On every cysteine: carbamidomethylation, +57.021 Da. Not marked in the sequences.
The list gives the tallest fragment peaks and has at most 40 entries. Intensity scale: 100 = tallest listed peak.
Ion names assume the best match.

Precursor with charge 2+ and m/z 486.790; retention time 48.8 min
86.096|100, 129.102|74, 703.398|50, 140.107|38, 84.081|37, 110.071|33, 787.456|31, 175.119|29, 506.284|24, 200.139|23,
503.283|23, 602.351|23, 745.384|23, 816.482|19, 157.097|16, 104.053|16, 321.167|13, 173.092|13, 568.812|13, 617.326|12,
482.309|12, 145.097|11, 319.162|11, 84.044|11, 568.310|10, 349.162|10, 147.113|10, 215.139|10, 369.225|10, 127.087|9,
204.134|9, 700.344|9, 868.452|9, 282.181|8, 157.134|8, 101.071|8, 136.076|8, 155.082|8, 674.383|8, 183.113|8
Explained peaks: {"y(1)": 147.11, "y(2)": 204.13, "y(3)": 319.16, "y(4)": 503.28, "y(5)": 602.35, "y(6)": 703.40, "y(7)": 816.48, "b(2)": 157.10, "a(2)": 129.10, "internal IT": 215.14, "Imm-K-NH3": 84.08, "Imm-L/I": 86.10}
Suggested sequence: GVITVK[Propionyl]DGK, probable
Modified residues: propionylation on K6
Elemental formula: C43H77N11O14
Monoisotopic mass: 971.5651 Da
Matched intensity: 48%
Protein match: 60 kDa heat shock protein, mitochondrial (HSPD1, P10809)
Protein positions: 197-205
Taxon: Homo sapiens
Order taken from the database: G1-V2

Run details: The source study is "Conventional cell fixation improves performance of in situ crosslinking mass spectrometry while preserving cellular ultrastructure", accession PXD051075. Species in the dataset: Escherichia coli and Homo sapiens. Conditions of this sample: strain: A549; material: cells; treatment: 4% formaldehyde fixation; dose: 1 mM labeling reagent; time: 30 min labeling; medium: Ham's F-12K with 10% FBS. Digestion enzyme: trypsin. Instrument: Orbitrap Eclipse; fragmentation: HCD.